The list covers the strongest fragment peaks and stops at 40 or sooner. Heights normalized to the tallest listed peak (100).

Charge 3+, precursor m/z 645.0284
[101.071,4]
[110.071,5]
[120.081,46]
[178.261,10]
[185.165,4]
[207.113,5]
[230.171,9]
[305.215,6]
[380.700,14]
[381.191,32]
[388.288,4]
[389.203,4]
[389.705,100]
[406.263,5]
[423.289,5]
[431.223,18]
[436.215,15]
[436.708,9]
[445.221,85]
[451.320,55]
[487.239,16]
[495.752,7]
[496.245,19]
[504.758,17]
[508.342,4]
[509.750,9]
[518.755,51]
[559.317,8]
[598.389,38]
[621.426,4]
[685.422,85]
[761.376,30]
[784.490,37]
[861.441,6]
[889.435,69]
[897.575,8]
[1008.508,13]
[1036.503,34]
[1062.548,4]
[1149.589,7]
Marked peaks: [(101.071, "imm. Q"), (110.071, "imm. H"), (120.081, "imm. F"), (305.215, "cleaved tag"), (381.191, "b4++"), (406.263, "b1"), (436.215, "b5-H2O++"), (436.708, "b5-NH3++"), (445.221, "b5++"), (451.320, "y1"), (509.750, "b6-H2O++"), (518.755, "b6++"), (559.317, "b2"), (598.389, "y2"), (685.422, "y3"), (761.376, "b4"), (784.490, "y4"), (861.441, "a5"), (889.435, "b5"), (897.575, "y5"), (1008.508, "a6"), (1036.503, "b6"), (1149.589, "b7")]
Best match: (+304.21)-TH(+15.99)SDQFLVSFK(+304.21)
P(correct): 0.90
Mods: a TMTpro tag on the N-terminus, oxidation on H2 and a TMTpro tag on K11; Molecular formula: C76[13C]14H139N17[15N]4O25; Calculated monoisotopic mass: 1932.0602 Da; Mass error: +1.6 ppm; Matched intensity: 73%; Bonds covered: 9 of 10; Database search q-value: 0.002; Source protein: ATP synthase F(1) complex subunit gamma, mitochondrial (Atp5f1c, Q91VR2); Precursor neutral mass: 1932.063 Da; Residues whose order the peaks leave open: S3-D4

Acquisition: Sample organism: Mus musculus. Sample conditions: material: heart. Protease: trypsin. Which instrument and fragmentation? Orbitrap Fusion Lumos and HCD.